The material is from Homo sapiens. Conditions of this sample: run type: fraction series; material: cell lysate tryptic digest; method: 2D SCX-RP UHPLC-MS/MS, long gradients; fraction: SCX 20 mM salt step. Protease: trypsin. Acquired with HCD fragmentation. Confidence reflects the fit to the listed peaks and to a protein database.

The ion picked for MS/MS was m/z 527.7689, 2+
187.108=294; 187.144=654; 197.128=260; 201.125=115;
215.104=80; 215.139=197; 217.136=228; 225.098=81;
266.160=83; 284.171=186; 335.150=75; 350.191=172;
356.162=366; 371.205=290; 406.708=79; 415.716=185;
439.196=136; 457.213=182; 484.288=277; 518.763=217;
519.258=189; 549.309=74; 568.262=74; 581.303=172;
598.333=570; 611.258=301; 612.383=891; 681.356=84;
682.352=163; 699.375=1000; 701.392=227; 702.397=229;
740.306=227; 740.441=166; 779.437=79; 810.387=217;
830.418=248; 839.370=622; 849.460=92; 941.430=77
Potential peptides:
1) (-17.03)-QLMTNLSHK	0.99
Modifications: cyclisation to pyroglutamate on the N-terminus | Calculated mass: 1053.5277 Da | Mass error: -4.2 ppm | Intensity explained: 51% | Species: Homo sapiens | Observed mass: 1053.523 Da | Residues whose order the peaks leave open: Q1-L2, H8-K9
Assigned peaks:
187.108=294 <unassigned>; 187.144=654 <unassigned>; 197.128=260 <a2>; 201.125=115 <int. LS>;
215.104=80 <unassigned>; 215.139=197 <unassigned>; 217.136=228 <unassigned>; 225.098=81 <int. SH>;
266.160=83 <y2-H2O>; 284.171=186 <y2>; 335.150=75 <unassigned>; 350.191=172 <y6²⁺>;
356.162=366 <b3>; 371.205=290 <y3>; 406.708=79 <y7-H2O²⁺>; 415.716=185 <y7²⁺>;
439.196=136 <b4-H2O>; 457.213=182 <b4>; 484.288=277 <y4>; 518.763=217 <p-H2O²⁺>;
519.258=189 <p-NH3²⁺>; 549.309=74 <unassigned>; 568.262=74 <unassigned>; 581.303=172 <y5-NH3>;
598.333=570 <y5>; 611.258=301 <unassigned>; 612.383=891 <unassigned>; 681.356=84 <y6-H2O>;
682.352=163 <y6-NH3>; 699.375=1000 <y6>; 701.392=227 <unassigned>; 702.397=229 <unassigned>;
740.306=227 <unassigned>; 740.441=166 <unassigned>; 779.437=79 <unassigned>; 810.387=217 <unassigned>;
830.418=248 <y7>; 839.370=622 <unassigned>; 849.460=92 <unassigned>; 941.430=77 <unassigned>